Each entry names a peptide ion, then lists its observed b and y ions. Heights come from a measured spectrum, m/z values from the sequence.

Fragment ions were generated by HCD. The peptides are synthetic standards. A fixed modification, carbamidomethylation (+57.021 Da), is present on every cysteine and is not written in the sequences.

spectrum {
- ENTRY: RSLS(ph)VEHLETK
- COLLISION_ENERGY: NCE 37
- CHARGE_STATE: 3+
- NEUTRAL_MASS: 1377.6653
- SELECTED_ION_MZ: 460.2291
# m/z	intensité	attribution
147.1128	559	y(1)
244.1404	190	b(2)
248.1605	999	y(2)
314.1767	380	y(5)^2
357.2245	340	b(3)
377.2031	210	y(3)
445.2000	120	b(7)^2
490.2871	549	y(4)
627.3461	539	y(5)
752.3339	100	b(6)
756.3887	120	y(6)
}

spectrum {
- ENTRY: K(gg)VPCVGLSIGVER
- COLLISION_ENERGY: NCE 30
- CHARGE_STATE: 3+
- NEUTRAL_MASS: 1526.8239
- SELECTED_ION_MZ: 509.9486
# m/z	intensité	attribution
175.1190	160	y(1)
287.1714	30	y(5)^2
300.1521	40	b(4)^2
304.1616	20	y(2)
330.6874	10	y(6)^2
342.2136	180	b(2)
349.6863	30	b(5)^2
378.1971	50	b(6)^2
403.2299	60	y(3)
434.7391	10	b(7)^2
439.2664	10	b(3)
460.2514	999	y(4)
478.2551	30	b(8)^2
573.3355	360	y(5)
593.8161	90	y(11)^2
599.2970	190	b(4)
643.3503	20	y(12)^2
660.3675	709	y(6)
698.3654	210	b(5)
755.3868	330	b(6)
773.4516	90	y(7)
830.4730	230	y(8)
868.4709	60	b(7)
929.5414	50	y(9)
955.5030	60	b(8)
}

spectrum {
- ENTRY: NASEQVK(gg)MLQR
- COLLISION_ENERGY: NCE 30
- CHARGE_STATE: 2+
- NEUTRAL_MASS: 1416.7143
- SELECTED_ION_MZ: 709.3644
# m/z	intensité	attribution
175.1190	260	y(1)
186.0873	450	b(2)
273.1194	120	b(3)
303.1775	320	y(2)
402.1619	70	b(4)
416.2616	290	y(3)
508.7871	80	y(7)^2
530.2205	140	b(5)
547.3021	629	y(4)
573.3084	60	y(8)^2
616.8244	310	y(9)^2
629.2889	130	b(6)
652.3430	350	y(10)^2
789.4399	999	y(5)
871.4268	60	b(7)
888.5084	619	y(6)
1002.4673	30	b(8)
1016.5670	549	y(7)
1115.5514	50	b(9)
1145.6095	340	y(8)
1232.6416	450	y(9)
}

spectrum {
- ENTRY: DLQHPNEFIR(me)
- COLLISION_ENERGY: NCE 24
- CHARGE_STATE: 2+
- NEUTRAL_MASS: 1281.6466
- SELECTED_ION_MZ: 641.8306
# m/z	intensité	attribution
189.1346	70	y(1)
229.1183	60	b(2)
357.1768	80	b(3)
449.2871	30	y(3)
463.7458	490	y(7)^2
494.2358	460	b(4)
527.7751	190	y(8)^2
584.3171	230	y(9)^2
692.3726	30	y(5)
789.4254	999	y(6)
834.3741	30	b(7)
926.4843	270	y(7)
981.4424	20	b(8)
1054.5428	20	y(8)
1094.5265	60	b(9)
}

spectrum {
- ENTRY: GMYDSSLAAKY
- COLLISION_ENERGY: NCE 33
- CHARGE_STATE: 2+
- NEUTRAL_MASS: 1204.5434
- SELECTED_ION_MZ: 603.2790
# m/z	intensité	attribution
182.0812	260	y(1)
189.0692	470	b(2)
310.1761	919	y(2)
352.1326	90	b(3)
381.2133	500	y(3)
452.2504	579	y(4)
467.1595	70	b(4)
509.2480	100	y(9)^2
554.1915	30	b(5)
565.3344	230	y(5)
641.2236	20	b(6)
652.3665	290	y(6)
739.3985	839	y(7)
825.3447	20	b(8)
854.4254	999	y(8)
1017.4888	979	y(9)
}

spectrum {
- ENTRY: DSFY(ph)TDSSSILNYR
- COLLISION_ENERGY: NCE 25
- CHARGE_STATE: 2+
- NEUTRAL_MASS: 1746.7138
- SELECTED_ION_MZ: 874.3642
# m/z	intensité	attribution
175.1190	70	y(1)
203.0663	50	b(2)
338.1823	260	y(2)
350.1347	140	b(3)
452.2252	539	y(3)
565.3093	569	y(4)
593.1643	390	b(4)
678.3933	170	y(5)
694.2120	130	b(5)
765.4254	420	y(6)
773.3347	340	y(12)^2
809.2390	50	b(6)
852.4574	360	y(7)
939.4894	430	y(8)
983.3030	50	b(8)
1054.5164	430	y(9)
1155.5641	999	y(10)
1296.5032	60	b(11)
1398.5938	460	y(11)
}

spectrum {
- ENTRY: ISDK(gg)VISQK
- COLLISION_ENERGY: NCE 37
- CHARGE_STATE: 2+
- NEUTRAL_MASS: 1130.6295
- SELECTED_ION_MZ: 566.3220
# m/z	intensité	attribution
147.1128	280	y(1)
201.1234	170	b(2)
275.1714	120	y(2)
316.1503	20	b(3)
329.1819	20	b(5)^2
362.2034	999	y(3)
408.7505	70	y(6)^2
429.2400	40	b(7)^2
466.2640	40	y(7)^2
475.2875	639	y(4)
509.7800	80	y(8)^2
558.2882	100	b(4)
574.3559	470	y(5)
657.3566	290	b(5)
770.4407	30	b(6)
816.4938	200	y(6)
857.4727	10	b(7)
931.5207	240	y(7)
1018.5527	589	y(8)
}

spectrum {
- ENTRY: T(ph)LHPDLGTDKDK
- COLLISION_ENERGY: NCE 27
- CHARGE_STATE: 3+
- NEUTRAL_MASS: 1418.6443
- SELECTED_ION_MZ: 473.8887
# m/z	intensité	attribution
147.1128	250	y(1)
195.6210	80	y(3)^2
253.1345	40	y(4)^2
262.1397	80	y(2)
295.1053	20	b(2)
303.6583	180	y(5)^2
332.1690	230	y(6)^2
388.7111	559	y(7)^2
390.2347	130	y(3)
432.1643	40	b(3)
446.2245	10	y(8)^2
494.7509	999	y(9)^2
505.2617	360	y(4)
563.2804	679	y(10)^2
606.3093	300	y(5)
619.8224	160	y(11)^2
663.3308	480	y(6)
776.4149	140	y(7)
891.4418	80	y(8)
988.4946	180	y(9)
}

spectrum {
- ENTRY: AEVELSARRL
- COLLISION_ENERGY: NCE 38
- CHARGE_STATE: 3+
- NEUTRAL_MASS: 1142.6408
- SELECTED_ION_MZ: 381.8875
# m/z	intensité	attribution
132.1019	42	y(1)
201.0870	701	b(2)
258.1743	64	y(4)^2
288.2030	191	y(2)
301.6903	978	y(5)^2
358.2323	617	y(6)^2
422.7536	680	y(7)^2
444.3041	21	y(3)
472.2878	999	y(8)^2
536.8091	234	y(9)^2
602.3733	255	y(5)
715.4573	85	y(6)
844.4999	106	y(7)
}

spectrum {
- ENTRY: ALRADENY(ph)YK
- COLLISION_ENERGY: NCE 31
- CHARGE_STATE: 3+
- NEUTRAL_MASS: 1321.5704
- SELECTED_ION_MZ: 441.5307
# m/z	intensité	attribution
147.1128	729	y(1)
171.1184	40	b(3)^2
185.1284	90	b(2)
310.1761	619	y(2)
341.2296	270	b(3)
527.2936	999	b(5)
553.2058	719	y(3)
569.7319	569	y(8)^2
626.2739	450	y(9)^2
656.3362	460	b(6)
667.2487	490	y(4)
770.3792	300	b(7)
}